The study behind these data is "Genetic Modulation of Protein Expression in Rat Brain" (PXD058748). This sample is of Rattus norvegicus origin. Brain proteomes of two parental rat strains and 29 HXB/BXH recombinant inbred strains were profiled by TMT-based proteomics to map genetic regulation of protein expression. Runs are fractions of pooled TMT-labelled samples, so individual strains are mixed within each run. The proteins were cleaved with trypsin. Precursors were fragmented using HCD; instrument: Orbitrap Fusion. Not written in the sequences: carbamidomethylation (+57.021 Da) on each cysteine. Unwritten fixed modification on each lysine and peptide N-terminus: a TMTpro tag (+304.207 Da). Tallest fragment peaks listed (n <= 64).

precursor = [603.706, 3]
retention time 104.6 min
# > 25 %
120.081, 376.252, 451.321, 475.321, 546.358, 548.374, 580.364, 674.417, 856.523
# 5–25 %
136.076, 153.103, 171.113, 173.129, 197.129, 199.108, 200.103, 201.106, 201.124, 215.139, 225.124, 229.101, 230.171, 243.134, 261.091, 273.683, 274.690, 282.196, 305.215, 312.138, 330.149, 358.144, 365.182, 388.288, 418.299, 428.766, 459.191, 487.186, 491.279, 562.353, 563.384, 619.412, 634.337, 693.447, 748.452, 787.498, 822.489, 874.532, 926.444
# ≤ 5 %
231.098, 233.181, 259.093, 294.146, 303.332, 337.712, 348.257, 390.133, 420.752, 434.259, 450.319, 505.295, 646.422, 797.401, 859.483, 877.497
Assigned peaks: 451.321 = y(1) +K; 580.364 = y(2) +E; 693.447 = y(3) +L; 822.489 = y(4) +E; 376.252 = b(1) +A; 475.321 = b(2) +V; 546.358 = b(3) +A; 674.417 = b(4) +Q; 787.498 = b(5) +L; 874.532 = b(6) +S; 562.353 = y(2)-H2O; 856.523 = b(6)-H2O; 348.257 = a(1); 646.422 = a(4); 171.113 = VA internal; 173.129 = LS-CO internal; 200.103 = AQ internal; 201.124 = LS internal; 215.139 = LE-CO internal; 225.124 = LE-H2O internal; 243.134 = LE internal; 305.215 = intact tag
Likeliest peptide: AVAQLSLELEK
Estimated probability: 0.99
Calculated mass: 1808.0904 Da; Share of listed intensity explained: 55%; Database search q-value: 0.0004; Protein's organism: Rattus norvegicus; Order taken from the database: none